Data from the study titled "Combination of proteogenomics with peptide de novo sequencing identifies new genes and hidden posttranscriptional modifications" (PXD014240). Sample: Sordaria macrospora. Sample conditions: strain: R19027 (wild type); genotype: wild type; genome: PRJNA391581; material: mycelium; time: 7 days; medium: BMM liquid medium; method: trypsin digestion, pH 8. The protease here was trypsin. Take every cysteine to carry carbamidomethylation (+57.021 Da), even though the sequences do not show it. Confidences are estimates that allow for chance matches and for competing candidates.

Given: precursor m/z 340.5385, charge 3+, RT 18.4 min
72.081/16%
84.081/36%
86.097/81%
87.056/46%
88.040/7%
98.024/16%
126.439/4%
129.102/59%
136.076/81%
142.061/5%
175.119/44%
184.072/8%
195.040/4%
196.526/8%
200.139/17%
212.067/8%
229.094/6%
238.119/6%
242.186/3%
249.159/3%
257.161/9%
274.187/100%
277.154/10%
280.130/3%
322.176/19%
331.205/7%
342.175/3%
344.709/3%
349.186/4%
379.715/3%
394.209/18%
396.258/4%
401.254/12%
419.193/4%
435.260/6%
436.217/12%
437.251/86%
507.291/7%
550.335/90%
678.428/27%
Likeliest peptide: NNIKLYVR, probability 99%
Formula: C46H78N14O12; Monoisotopic mass: 1018.5924 Da; Mass error: +1.3 ppm; Matched intensity: 75%; Bond coverage: 6 of 7; From protein: Histidine kinase/HSP90-like ATPase domain-containing protein (SMACR_04445, A0A8S8ZWW4); Protein positions: 338-345; Protein's organism: Sordaria macrospora; Neutral mass: 1018.594 Da; Order taken from the database: none
Peak annotations: imm. V = 72.081, imm. K-17 = 84.081, imm. L/I = 86.097, a(1) = 87.056, imm. Y = 136.076, y(1) = 175.119, b(2)-17 = 212.067, b(2) = 229.094, int. IK = 242.186, int. LY-28 = 249.159, y(2)-17 = 257.161, y(2) = 274.187, int. LY = 277.154, y(5)-17^2 = 331.205, b(3) = 342.175, y(6)^2 = 396.258, y(3) = 437.251, y(4) = 550.335, y(5) = 678.428